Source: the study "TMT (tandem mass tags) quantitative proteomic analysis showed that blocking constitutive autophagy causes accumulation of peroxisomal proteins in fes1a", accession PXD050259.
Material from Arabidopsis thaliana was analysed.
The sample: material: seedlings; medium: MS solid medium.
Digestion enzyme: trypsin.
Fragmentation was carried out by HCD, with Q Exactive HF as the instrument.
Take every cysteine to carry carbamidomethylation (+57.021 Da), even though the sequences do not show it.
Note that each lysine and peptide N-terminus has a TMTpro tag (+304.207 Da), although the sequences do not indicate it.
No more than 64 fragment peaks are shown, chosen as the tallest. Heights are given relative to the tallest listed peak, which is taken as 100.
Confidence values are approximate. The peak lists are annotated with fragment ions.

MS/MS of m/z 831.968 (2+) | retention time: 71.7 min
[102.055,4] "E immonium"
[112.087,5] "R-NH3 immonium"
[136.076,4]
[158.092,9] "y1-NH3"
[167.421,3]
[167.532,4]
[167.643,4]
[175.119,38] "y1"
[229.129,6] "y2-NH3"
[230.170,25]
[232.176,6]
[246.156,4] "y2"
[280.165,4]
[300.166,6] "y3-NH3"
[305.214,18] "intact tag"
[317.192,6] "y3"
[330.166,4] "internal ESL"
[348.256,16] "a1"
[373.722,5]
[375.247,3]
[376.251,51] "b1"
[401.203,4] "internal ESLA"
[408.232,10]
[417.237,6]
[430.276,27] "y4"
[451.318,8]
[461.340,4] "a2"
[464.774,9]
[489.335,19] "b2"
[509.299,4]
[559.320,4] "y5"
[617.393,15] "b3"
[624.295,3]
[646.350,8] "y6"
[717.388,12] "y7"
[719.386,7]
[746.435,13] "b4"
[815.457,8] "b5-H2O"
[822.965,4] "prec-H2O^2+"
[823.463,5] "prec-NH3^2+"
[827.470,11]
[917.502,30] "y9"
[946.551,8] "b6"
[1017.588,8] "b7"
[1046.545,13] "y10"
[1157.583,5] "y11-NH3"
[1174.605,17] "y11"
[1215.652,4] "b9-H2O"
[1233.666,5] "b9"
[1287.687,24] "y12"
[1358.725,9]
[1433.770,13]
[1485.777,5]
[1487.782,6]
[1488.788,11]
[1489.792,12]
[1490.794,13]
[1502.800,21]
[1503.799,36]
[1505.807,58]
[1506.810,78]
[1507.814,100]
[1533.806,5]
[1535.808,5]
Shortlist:
* ALQESLASELAAR - 99%
Modifications: only the fixed ones; Molecular formula: C65[13C]7H124N18[15N]2O24; Cleavages seen: 11 of 12; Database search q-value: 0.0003; Order taken from the database: S5-L6